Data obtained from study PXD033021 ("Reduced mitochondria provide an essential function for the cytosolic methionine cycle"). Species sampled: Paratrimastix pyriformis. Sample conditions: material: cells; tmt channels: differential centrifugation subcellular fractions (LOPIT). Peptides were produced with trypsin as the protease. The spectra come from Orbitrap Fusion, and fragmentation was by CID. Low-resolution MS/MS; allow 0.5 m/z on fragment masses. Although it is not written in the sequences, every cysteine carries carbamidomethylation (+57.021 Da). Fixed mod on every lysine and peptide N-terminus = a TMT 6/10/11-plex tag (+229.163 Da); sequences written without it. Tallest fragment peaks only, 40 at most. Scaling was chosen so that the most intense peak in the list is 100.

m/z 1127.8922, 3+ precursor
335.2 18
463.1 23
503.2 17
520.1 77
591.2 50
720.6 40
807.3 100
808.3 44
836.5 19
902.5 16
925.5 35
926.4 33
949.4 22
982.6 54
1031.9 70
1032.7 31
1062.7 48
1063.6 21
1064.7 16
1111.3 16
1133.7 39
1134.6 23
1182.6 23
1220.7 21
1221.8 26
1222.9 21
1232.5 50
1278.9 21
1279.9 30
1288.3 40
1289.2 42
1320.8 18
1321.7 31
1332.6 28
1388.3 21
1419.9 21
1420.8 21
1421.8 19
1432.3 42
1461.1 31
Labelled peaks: 335.2 -> y2; 463.1 -> y3; 520.1 -> y4; 591.2 -> y5; 807.3 -> y7; 1320.8 -> y11; 1419.9 -> y12; 836.5 -> b6; 949.4 -> b7; 1062.7 -> b8; 1133.7 -> b9; 1220.7 -> b10; 925.5 -> b17^2; 1031.9 -> b19^2; 1288.3 -> b23^2; 503.2 -> y4-NH3; 902.5 -> y8-H2O; 808.3 -> y7 iso1; 1063.6 -> b8 iso1; 1420.8 -> y12 iso1
Peptide candidates: {"YNSAGNLLASGGADTDIIVWDVLSEAGQCR": 0.90}
Modified residues: only the fixed ones; Formula: C142[13C]4H230N39[15N]O50S; Calculated mass: 3380.6510 Da; Bond coverage: 13 of 29; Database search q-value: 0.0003; Source protein: U3 small nucleolar RNA-associated protein 12 (PAPYR_6107, A0ABQ8UIC0); Neutral mass: 3380.655 Da; Order taken from the database: Y1-N6, G11-I17, W20-L23, S24-E25, C29-R30